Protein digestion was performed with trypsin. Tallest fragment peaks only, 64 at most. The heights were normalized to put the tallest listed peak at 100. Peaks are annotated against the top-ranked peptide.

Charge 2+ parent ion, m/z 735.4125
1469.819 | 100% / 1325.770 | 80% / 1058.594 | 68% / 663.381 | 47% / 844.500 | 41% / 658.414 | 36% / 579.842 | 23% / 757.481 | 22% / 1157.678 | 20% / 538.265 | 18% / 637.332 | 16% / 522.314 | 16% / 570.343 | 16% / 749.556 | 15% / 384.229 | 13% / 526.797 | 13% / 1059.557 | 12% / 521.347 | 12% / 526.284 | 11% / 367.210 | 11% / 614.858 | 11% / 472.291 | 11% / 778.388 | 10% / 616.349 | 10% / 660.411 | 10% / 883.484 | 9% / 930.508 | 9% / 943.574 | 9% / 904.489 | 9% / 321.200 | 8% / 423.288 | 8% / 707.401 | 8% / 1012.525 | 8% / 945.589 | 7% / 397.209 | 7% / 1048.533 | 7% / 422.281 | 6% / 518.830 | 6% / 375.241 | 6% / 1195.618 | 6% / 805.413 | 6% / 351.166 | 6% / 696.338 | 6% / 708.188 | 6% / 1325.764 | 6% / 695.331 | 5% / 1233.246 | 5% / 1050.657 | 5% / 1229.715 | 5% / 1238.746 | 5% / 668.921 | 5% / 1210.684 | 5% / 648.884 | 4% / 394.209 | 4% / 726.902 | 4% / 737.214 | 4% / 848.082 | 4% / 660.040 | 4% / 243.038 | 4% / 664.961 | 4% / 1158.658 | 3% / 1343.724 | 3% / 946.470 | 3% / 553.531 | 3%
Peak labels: 375.241 is internal-VFK | 394.209 is b5-H2O+ | 422.281 is y3+ | 472.291 is y8++ | 521.347 is y4+ | 570.343 is y10-H2O++ | 614.858 is y11++ | 658.414 is y5+ | 663.381 is y12++ | 695.331 is b8-H2O+ | 726.902 is parent-NH3++ | 757.481 is y6+ | 844.500 is y7+ | 943.574 is y8+ | 1048.533 is b11+ | 1058.594 is y9+ | 1157.678 is y10+ | 1195.618 is b12+ | 1210.684 is y11-H2O+ | 1325.764 is y12+ | 1469.819 is parent+
Likeliest peptide: GSPAVDVSVHVFKK
Match probability: 99%
Close rivals: n/a
Molecular formula: C67H108N18O19; Intensity explained: 51%; Neutral mass: 1468.810 Da; Residues whose order the peaks leave open: G1-S2